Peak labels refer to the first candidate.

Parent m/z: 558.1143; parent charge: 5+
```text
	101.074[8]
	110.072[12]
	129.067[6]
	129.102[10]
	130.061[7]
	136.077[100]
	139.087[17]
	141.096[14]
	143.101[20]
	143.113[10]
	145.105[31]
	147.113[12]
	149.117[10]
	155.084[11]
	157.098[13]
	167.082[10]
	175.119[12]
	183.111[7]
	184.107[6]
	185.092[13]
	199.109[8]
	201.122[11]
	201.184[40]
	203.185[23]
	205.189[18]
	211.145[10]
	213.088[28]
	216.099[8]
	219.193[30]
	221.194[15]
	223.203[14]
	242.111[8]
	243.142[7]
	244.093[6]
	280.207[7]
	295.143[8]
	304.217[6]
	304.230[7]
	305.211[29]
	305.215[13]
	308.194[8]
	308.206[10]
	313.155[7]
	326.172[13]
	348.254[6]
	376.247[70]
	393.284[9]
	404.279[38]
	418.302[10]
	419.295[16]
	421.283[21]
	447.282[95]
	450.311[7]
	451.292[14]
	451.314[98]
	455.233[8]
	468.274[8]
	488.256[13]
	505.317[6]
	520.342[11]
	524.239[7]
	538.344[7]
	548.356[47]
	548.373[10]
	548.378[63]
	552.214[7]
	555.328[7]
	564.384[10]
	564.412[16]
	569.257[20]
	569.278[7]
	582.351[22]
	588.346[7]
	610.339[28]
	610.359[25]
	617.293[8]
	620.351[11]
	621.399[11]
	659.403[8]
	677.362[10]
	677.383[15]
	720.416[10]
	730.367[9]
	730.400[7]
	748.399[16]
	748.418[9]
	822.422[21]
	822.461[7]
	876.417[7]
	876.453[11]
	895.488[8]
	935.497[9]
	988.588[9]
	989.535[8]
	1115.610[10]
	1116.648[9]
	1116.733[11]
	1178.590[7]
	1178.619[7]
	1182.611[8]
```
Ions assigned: 451.314 y1, 548.373 y2, 376.247 b1, 447.282 b2, 610.359 b3, 822.422 b5, 935.497 b6, 1178.590 b8, 659.403 y3-NH3, 348.254 a1, 419.295 a2, 582.351 a3, 308.194 int PPL, 520.342 int PPLIV, 136.077 imm(Y), 305.211 cleaved tag
Peptide: [iTRAQ8plex]-AAYPDLENPPLIVTPSQQPK[iTRAQ8plex], 0.90
Molecular formula: C113[13C]14H204N30[15N]2O37
Calculated mass: 2785.5476 Da
Precursor mass error: -4.5 ppm
Matched intensity: 33%
Backbone bonds with an ion: 8 of 19
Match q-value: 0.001
Protein's organism: Felis catus
Observed mass: 2785.535 Da

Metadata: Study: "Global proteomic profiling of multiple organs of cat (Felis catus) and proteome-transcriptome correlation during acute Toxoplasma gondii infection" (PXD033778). Sample organism: Felis catus. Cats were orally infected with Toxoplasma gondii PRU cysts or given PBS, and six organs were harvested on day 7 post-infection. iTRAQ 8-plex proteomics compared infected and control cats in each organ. Experimental condition: time: 7 days post-infection. Proteins were proteolysed with trypsin. Analysis was carried out on TripleTOF 5600.